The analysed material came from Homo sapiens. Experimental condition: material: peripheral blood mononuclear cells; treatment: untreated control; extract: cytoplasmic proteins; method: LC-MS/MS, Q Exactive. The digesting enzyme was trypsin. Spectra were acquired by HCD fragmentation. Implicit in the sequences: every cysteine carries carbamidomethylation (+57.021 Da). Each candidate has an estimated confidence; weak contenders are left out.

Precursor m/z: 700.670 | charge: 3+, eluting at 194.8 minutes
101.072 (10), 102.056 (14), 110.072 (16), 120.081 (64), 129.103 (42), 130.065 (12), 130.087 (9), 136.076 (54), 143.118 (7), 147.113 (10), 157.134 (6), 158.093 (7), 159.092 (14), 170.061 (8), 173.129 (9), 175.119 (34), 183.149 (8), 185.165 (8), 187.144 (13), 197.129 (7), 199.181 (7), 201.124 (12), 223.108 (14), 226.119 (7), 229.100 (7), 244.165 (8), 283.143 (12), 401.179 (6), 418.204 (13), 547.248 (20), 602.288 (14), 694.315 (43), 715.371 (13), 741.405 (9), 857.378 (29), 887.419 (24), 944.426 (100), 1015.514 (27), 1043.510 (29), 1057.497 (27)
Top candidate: RWCVLGDGVLSYFENER
P(correct): 99%
Modified residues: only the fixed ones
Formula: C93H138N26O28S
Cleavages seen: 9 of 16
Protein: Arf-GAP with Rho-GAP domain, ANK repeat and PH domain-containing protein 1 (ARAP1, Q96P48)
Organism: Homo sapiens
Measured neutral mass: 2098.988 Da
Residues the ladder does not order: R1-V4, G6-D7, G8-V9, L10-S11, N15-E16
Annotation: y1 +R at 175.12 | y3 +NE at 418.20 | y4 +E at 547.25 | y5 +F at 694.32 | y6 +Y at 857.38 | y8 +LS at 1057.50 | b4 at 602.29 | b5 +L at 715.37 | b7 +GD at 887.42 | b9 +GV at 1043.51 | y1-NH3 at 158.09 | y3-NH3 at 401.18 | a9 at 1015.51 | int(LS-CO) at 173.13 | int(LS) at 201.12 | imm E at 102.06 | imm F at 120.08 | imm Y at 136.08 | imm W at 159.09